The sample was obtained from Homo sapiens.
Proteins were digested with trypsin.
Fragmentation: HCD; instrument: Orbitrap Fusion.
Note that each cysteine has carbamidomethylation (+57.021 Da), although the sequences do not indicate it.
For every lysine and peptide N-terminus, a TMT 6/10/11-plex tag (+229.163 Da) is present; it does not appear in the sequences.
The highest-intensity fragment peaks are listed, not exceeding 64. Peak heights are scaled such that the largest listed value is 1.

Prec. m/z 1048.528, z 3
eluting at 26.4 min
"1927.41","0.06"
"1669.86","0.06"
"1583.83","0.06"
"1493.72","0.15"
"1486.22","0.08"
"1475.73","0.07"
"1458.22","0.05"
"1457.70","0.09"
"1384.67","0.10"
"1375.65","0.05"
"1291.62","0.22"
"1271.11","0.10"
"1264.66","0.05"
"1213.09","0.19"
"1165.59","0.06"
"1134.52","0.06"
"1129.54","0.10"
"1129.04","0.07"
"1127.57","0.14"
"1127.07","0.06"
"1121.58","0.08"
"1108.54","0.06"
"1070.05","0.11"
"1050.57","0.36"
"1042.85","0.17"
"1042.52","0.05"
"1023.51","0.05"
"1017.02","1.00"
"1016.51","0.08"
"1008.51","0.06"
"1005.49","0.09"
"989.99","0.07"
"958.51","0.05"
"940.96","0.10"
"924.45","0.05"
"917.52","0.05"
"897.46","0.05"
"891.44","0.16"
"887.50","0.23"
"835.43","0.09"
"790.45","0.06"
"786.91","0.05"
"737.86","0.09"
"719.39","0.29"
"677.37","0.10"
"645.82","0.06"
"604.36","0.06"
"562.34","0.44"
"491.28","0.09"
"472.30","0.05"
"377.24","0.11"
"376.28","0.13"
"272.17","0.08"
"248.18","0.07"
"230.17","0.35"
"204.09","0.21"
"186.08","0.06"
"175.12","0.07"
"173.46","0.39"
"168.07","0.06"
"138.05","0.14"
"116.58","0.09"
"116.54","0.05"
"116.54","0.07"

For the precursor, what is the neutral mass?
3142.562 Da, i.e. (m/z − 1.00728) × 3.

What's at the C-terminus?
K, lysine.

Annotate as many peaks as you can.
mz,ion
230.17,tag ion
376.28,y1
377.24,b1
491.28,b2
562.34,y3
604.36,b3
645.82,b9(2+)
677.37,y4
719.39,b4
737.86,b11(2+)
786.91,y12(2+)
790.45,y5
835.43,y13(2+)
887.50,y6
891.44,b6
989.99,b16(2+)
1005.49,b7
1042.52,parent-18(3+)
1042.85,parent-17(3+)
1050.57,y7
1070.05,y17(2+)
1127.07,y18(2+)
1127.57,y18(2+) M+1
1129.04,b18(2+)
1129.54,b18(2+) M+1
1134.52,b8
1165.59,y8
1213.09,y20(2+)
1264.66,y9
1291.62,b21(2+)
1375.65,b23-18(2+)
1457.70,b11-17
1669.86,y13

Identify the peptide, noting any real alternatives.
FNIDGN(+0.98)NERPSPPPNVDYPLDGEK
Confidence: 0.98
Other possibilities: none in contention

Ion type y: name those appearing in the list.
y1, y3, y4, y5, y6, y7, y8, y9, y12, y13, y17, y18 and y20.

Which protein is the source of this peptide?
Actin-related protein 10 (ACTR10, Q9NZ32), residues 231 to 254.

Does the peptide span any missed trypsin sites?
Zero missed sites.